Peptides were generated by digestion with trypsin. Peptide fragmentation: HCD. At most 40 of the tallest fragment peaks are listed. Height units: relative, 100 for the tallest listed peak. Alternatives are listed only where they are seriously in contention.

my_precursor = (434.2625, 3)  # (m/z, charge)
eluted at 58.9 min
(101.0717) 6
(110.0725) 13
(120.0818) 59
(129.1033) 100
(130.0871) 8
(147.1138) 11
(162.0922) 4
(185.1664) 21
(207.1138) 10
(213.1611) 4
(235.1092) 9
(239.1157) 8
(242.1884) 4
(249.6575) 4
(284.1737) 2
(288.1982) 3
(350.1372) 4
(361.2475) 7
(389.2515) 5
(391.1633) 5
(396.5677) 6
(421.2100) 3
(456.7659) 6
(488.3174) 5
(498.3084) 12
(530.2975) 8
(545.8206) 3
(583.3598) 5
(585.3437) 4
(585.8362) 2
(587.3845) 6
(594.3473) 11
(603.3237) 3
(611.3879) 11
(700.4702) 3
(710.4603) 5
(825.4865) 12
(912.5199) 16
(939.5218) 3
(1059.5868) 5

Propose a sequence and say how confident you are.
#1 IKFSDVLHTIK	99%

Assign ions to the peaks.
110.0725  immonium H
120.0818  immonium F
129.1033  y1-H2O
130.0871  y1-NH3
147.1138  y1
185.1664  int(VL-CO)
207.1138  int(FS-CO)
213.1611  int(VL)
235.1092  int(FS)
239.1157  int(HT)
242.1884  b2
249.6575  y4(2+)
350.1372  int(FSD)
361.2475  y3
389.2515  b3
396.5677  y10(3+)
456.7659  y8(2+)
498.3084  y4
530.2975  y9(2+)
585.3437  y10-H2O(2+)
585.8362  y10-NH3(2+)
594.3473  y10(2+)
611.3879  y5
710.4603  y6
825.4865  y7
912.5199  y8
1059.5868  y9